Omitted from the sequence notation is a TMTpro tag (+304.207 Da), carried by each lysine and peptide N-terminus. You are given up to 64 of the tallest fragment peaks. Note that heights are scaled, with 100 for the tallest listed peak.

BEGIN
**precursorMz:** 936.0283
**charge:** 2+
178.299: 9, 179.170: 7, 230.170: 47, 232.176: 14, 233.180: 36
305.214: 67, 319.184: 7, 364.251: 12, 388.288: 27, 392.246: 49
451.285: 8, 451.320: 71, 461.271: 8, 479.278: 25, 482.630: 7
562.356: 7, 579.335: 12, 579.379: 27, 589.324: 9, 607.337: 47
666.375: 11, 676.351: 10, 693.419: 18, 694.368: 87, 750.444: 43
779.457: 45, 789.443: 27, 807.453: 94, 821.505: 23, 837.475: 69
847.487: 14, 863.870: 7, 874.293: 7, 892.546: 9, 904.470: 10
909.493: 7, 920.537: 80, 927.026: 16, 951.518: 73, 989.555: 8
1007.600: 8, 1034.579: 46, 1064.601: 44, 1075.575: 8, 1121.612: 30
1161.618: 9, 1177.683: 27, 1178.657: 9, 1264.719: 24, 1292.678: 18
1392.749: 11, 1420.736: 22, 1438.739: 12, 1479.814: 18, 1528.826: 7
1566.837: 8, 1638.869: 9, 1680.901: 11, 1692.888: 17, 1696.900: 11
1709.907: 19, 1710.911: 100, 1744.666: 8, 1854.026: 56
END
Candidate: SSQSLLNSGNQK (very strong)
PTMs: only the fixed ones
Molecular formula: C66[13C]14H137N19[15N]4O27
Explained intensity: 67%
Cleavages seen: 11 of 11
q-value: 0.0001
Measured neutral mass: 1870.042 Da
Peak assignments: {"451.320": "y1", "579.379": "y2", "693.419": "y3", "750.444": "y4", "837.475": "y5", "951.518": "y6", "1064.601": "y7", "1177.683": "y8", "1264.719": "y9", "1479.814": "y11", "392.246": "b1", "479.278": "b2", "607.337": "b3", "694.368": "b4", "807.453": "b5", "920.537": "b6", "1034.579": "b7", "1121.612": "b8", "1292.678": "b10", "1420.736": "b11", "562.356": "y2-NH3", "461.271": "b2-H2O", "589.324": "b3-H2O", "789.443": "b5-H2O", "364.251": "a1", "451.285": "a2", "666.375": "a4", "779.457": "a5", "892.546": "a6", "927.026": "precursor-H2O^2", "305.214": "whole tag"}

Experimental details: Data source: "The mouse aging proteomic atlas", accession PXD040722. Sample organism: Mus musculus. The sample: strain: C57BL/6J; genotype: wild type; mixed in run: ages 6, 15, 24 and 30 months. enzyme=trypsin. Data were collected on Orbitrap Fusion Lumos.